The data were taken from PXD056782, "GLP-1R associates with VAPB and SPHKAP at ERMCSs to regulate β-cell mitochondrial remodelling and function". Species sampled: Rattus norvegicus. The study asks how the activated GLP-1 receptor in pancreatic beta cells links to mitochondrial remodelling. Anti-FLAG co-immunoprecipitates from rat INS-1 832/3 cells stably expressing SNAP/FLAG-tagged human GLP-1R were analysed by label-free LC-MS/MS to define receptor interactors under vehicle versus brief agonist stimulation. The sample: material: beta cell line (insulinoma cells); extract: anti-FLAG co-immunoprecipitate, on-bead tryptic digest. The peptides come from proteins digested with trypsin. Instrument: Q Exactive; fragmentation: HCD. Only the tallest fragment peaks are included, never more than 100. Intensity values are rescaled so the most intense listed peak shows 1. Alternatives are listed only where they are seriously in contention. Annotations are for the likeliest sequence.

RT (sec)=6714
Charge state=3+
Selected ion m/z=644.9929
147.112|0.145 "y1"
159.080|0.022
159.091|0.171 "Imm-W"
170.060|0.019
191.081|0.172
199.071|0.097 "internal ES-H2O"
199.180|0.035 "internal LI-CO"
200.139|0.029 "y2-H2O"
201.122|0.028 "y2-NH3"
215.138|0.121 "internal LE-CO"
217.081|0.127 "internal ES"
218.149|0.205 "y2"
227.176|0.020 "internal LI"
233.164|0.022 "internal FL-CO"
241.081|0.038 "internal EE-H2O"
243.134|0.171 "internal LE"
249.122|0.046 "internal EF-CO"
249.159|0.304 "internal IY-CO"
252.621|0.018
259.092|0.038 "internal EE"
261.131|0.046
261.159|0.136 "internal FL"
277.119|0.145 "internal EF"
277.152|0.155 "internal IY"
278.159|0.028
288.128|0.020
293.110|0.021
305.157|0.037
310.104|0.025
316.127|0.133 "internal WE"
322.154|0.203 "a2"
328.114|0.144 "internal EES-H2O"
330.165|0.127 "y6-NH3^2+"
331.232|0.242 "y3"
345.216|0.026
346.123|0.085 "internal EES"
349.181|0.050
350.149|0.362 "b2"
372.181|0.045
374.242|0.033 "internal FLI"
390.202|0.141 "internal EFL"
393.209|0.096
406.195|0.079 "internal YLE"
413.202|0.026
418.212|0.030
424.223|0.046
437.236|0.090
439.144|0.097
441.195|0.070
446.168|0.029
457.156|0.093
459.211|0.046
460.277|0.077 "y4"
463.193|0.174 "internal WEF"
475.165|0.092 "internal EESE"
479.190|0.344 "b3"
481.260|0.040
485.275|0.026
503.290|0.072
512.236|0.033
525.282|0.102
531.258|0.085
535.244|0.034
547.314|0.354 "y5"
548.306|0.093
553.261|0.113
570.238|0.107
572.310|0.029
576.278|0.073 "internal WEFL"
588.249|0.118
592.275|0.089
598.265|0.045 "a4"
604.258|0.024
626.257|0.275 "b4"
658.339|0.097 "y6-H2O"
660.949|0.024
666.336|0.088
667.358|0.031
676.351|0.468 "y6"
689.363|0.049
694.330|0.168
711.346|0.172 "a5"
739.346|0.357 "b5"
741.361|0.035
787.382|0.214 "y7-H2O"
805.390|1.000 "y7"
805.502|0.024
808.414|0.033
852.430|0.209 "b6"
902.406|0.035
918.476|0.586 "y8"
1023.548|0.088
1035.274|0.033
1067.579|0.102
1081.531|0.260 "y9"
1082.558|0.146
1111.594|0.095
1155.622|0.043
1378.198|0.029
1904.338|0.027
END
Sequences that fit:
1. YWEFLIYLEESELAK [0.99]
PTMs: none | Error: +0.6 ppm | Observed mass: 1931.957 Da